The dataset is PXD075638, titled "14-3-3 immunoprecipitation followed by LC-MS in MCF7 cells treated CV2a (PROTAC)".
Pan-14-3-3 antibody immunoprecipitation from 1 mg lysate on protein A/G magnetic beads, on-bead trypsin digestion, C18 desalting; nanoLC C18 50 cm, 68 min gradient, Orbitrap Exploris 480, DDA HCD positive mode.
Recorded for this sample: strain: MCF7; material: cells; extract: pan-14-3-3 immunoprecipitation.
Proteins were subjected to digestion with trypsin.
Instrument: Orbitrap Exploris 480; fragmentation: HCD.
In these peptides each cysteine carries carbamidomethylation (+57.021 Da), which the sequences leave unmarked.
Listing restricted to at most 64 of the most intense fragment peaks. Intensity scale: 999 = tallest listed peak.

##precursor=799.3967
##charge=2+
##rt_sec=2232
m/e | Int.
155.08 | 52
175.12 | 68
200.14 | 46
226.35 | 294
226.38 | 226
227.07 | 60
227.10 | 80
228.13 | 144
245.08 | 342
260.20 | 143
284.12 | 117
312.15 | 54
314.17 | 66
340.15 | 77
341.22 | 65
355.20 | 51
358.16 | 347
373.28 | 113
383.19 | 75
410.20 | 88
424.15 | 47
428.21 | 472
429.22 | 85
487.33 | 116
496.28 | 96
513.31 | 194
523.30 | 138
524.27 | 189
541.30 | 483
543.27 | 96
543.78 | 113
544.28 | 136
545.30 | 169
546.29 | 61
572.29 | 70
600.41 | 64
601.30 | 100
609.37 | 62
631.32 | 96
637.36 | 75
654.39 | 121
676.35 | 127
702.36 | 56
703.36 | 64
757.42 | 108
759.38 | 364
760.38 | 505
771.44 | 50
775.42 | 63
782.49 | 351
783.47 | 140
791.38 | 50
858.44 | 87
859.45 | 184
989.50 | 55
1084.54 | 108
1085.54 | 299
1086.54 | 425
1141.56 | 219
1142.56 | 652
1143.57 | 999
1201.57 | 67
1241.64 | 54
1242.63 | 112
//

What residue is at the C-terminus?
That is arginine (R).

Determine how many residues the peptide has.
Length: 16 residues.

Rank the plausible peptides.
EDLVGPEVGASPQSGR (confidence 0.99)

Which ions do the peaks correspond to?
y8	759.38
b3	358.16
b2	245.08
y12	1141.56
y5	544.28
y11	1084.54
y6	631.32
y9	858.44
y4-H2O	429.22
b3-H2O	340.15
y1	175.12
y7	702.36

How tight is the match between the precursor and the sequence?
Referenced to the computed m/z of 799.3945, the error is +2.8 ppm.